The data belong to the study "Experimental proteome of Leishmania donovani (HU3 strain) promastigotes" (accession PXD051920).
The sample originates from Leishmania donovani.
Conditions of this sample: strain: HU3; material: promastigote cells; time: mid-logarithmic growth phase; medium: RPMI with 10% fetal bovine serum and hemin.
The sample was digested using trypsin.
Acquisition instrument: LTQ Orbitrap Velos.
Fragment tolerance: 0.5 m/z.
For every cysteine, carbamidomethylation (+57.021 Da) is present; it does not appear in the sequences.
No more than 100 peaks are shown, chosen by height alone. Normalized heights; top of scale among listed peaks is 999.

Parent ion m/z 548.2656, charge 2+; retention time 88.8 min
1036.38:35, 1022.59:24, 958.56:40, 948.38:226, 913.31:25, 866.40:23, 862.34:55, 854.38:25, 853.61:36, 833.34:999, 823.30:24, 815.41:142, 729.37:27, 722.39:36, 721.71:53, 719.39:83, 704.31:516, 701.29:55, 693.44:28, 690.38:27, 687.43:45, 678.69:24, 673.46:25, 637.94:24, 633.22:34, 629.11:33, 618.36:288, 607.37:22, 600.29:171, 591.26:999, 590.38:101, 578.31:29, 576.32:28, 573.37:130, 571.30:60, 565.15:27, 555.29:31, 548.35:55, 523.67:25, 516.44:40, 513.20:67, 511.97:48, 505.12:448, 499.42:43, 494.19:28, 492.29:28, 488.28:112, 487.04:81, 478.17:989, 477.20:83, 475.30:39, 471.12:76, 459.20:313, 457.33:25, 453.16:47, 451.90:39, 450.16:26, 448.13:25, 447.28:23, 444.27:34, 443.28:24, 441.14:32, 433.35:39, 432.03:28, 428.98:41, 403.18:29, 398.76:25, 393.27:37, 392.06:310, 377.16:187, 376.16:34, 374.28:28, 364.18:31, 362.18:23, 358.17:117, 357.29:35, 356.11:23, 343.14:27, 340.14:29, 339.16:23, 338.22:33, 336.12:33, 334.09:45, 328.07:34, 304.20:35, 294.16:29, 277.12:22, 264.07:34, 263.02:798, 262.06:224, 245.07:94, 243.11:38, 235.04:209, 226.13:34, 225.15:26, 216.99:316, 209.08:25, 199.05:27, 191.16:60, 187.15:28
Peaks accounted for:
262.06 y2 +DK
377.16 y3 +D
478.17 y4 +T
591.26 y5 +L
704.31 y6 +L
833.34 y7 +E
948.38 y8 +D
263.02 b2 +FD
392.06 b3 +E
505.12 b4 +L
618.36 b5 +L
719.39 b6 +T
815.41 y7-H2O
487.04 b4-H2O
600.29 b5-H2O
701.29 b6-H2O
235.04 a2
364.18 a3
477.20 a4
245.07 y2-NH3 or b2-H2O
Suggested sequence: FDELLTDDK (high)
PTMs: none
Chemical formula: C48H74N10O19
Calculated monoisotopic mass: 1094.5132 Da
Matched intensity: 66%
Bonds covered: 7 of 8
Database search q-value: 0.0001
Measured neutral mass: 1094.517 Da